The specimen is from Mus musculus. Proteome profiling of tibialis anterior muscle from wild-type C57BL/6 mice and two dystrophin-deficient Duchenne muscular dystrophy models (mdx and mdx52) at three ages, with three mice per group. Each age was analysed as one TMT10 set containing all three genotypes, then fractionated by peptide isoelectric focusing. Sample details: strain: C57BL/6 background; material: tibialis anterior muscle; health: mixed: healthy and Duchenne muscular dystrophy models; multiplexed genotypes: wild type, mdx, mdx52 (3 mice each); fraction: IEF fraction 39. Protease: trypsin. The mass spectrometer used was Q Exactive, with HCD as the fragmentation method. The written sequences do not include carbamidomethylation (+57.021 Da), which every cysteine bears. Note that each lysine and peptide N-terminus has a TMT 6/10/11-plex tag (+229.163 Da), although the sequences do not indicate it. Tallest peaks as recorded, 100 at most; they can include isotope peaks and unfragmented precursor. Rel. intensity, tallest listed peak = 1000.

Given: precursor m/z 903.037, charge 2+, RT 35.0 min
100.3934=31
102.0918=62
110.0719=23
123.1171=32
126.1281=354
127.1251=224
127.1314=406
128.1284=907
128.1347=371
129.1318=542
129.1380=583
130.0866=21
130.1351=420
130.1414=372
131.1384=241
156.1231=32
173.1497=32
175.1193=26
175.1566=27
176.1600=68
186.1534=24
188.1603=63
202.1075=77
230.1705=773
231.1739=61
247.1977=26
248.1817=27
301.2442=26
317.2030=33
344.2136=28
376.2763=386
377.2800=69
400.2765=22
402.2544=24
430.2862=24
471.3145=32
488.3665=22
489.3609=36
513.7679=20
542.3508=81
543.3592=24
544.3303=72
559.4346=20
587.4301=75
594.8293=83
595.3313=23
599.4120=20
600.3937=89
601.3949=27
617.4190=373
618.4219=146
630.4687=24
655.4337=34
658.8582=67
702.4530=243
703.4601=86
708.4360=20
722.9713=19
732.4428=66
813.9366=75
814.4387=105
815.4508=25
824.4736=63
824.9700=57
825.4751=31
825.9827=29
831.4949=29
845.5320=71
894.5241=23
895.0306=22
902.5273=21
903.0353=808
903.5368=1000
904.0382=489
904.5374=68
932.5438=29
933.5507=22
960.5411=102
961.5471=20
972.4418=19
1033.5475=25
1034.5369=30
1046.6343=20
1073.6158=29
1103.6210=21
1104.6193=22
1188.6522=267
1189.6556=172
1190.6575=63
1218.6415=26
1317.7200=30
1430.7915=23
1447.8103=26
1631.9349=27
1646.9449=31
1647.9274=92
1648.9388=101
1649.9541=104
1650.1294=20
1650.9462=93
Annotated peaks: y(1) +K 376.2763; y(2) +L 489.3609; y(3) +Q 617.4190; y(4) +D 732.4428; y(5) +I 845.5320; y(7) +EE 1103.6210; y(8) +D 1218.6415; b(1) +K 587.4301; b(2) +D 702.4530; b(3) +E 831.4949; b(4) +E 960.5411; b(5) +I 1073.6158; b(6) +D 1188.6522; b(6)(2+) 594.8293; b(7)(2+) +Q 658.8582; y(3)-H2O 599.4120; y(3)-NH3 600.3937; a(1) 559.4346; a(4) 932.5438; p-NH3(2+) 894.5241; p(2+) 903.0353; whole tag 230.1705; tag reporter 126.1281; tag reporter 127.1251; tag reporter 127.1314; tag reporter 128.1284; tag reporter 128.1347; tag reporter 129.1318; tag reporter 129.1380; tag reporter 130.1351; tag reporter 130.1414; tag reporter 131.1384; whole tag M+1 231.1739; y(1) M+1 377.2800; b(6)(2+) M+1 595.3313; y(3)-NH3 M+1 601.3949; y(3) M+1 618.4219; b(2) M+1 703.4601; p-NH3(2+) M+1 895.0306; p(2+) M+1 903.5368; p(2+) M+2 904.0382; p(2+) M+3 904.5374; a(4) M+1 933.5507; b(4) M+1 961.5471; y(7) M+1 1104.6193; b(6) M+1 1189.6556; b(6) M+2 1190.6575
Sequence: KDEEIDQLK
ID confidence: 99%
Mods: only the fixed ones
Elemental formula: C71[13C]12H140N15[15N]3O25
Theoretical neutral mass: 1804.0551 Da
Intensity explained: 83%
Cleavages seen: 8 of 8
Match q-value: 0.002
Measured neutral mass: 1804.059 Da
Peptide ends: one end was not made by the enzyme